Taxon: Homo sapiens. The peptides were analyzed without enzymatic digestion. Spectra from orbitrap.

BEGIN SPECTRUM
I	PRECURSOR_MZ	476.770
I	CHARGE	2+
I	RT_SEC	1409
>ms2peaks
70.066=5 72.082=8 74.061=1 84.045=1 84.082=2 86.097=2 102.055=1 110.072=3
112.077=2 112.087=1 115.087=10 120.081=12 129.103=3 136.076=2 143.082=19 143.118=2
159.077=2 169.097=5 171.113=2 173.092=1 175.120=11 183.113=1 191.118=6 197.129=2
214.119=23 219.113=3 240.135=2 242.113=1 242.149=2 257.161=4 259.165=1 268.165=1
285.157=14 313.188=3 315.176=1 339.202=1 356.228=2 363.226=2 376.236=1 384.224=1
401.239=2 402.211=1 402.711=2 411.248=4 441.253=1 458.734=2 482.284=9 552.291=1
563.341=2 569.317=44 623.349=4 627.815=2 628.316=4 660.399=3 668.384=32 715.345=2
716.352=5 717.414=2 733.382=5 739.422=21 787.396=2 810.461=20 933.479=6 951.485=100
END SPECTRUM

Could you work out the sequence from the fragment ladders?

From precursor m/z 476.770 and charge 2+, the neutral mass comes to 951.525 Da.

y ions in order from the C-terminus, measured from water plus a proton (19.018):
y1 175.120: +156.102 = R
y3 411.248: +236.128 = a gap that may be H + V (this step gives no order)
y4 482.284: +71.036 = A
y5 569.317: +87.033 = S
y6 668.384: +99.067 = V
y7 739.422: +71.038 = A
y8 810.461: +71.039 = A
From the last y ion to the whole peptide (MH+): 142.07 = possibly A + A

b fragments, read from the N-terminus, starting with one proton (1.007):
b2 143.082: +142.075 = possibly A + A
b3 214.119: +71.037 = A
b4 285.157: +71.038 = A
b5 384.224: +99.067 = V

Partial sequence: {142.075}AAVSA{236.128}R.

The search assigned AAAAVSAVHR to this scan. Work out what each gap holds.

142.075 = AA (calculated 142.074)
236.128 = VH (calculated 236.127)
Peptide mass: 951.525 Da (calculated).

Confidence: confident
Peaks accounted for: 175.120 is y1+, 411.248 is y3+, 482.284 is y4+, 569.317 is y5+, 668.384 is y6+, 739.422 is y7+, 810.461 is y8+, 441.253 is y9++, 143.082 is b2+, 214.119 is b3+, 285.157 is b4+, 384.224 is b5+, 552.291 is y5-NH3+, 623.349 is b8-H2O+, 115.087 is a2+, 257.161 is a4+, 356.228 is a5+, 143.118 is internal AV-CO, 159.077 is internal SA, 171.113 is internal AV, 242.149 is internal AAV, 313.188 is internal AAAV, 72.082 is imm V, 110.072 is imm H, 112.087 is imm R-NH3